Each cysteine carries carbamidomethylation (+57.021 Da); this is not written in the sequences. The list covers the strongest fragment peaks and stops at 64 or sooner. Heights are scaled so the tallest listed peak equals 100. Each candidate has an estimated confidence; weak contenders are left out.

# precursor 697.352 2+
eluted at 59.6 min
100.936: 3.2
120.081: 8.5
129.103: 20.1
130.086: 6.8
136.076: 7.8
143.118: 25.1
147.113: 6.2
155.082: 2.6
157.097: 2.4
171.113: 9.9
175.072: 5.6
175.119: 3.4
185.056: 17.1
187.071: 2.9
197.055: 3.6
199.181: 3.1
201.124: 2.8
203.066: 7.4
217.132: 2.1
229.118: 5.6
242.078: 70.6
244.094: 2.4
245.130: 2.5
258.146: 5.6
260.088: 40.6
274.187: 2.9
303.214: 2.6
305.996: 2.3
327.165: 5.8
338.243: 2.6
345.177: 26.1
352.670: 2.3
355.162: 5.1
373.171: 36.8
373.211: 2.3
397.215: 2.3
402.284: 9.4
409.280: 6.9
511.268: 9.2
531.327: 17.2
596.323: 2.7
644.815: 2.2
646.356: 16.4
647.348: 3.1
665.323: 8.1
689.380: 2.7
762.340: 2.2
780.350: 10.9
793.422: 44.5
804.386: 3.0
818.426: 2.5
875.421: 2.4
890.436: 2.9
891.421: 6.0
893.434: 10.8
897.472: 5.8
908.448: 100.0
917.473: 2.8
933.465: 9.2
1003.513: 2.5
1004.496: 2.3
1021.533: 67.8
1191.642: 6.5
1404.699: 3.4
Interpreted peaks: y1 +K 147.11; y2 +R 303.21; y3 +V 402.28; y4 +E 531.33; y5 +D 646.36; y6 +F 793.42; y6^2 397.22; y7 +D 908.45; y8 +I 1021.53; y8^2 511.27; y10 +GL 1191.64; y10^2 596.32; b2 +DS 203.07; b3 +G 260.09; b4 +L 373.17; y1-H2O 129.10; y1-NH3 130.09; y7-H2O 890.44; y7-NH3 891.42; b2-H2O 185.06; b3-H2O 242.08; b4-H2O 355.16; a2 175.07; a4 345.18; int GL-CO 143.12; int GL 171.11; int ID-CO 201.12; int ID 229.12; int SGL 258.15; imm F 120.08
Leading candidate: DSGLIDFDEVRK
Confidence: 99%
Explained intensity: 81%; Bond coverage: 10 of 11; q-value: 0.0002; From protein: Serine hydroxymethyltransferase (glyA, Q183G0); Protein positions: 147-158; Organism: Clostridioides difficile; Precursor neutral mass: 1392.689 Da; Order taken from the database: D1-S2

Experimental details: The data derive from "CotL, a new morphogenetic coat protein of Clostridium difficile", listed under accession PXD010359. The sample analysed here came from Clostridioides difficile 630. Conditions of this sample: strain: 630; material: spores; extract: total spore proteins, urea 8 M. Digested with trypsin. MS2 spectra: HCD, acquired on Q Exactive HF.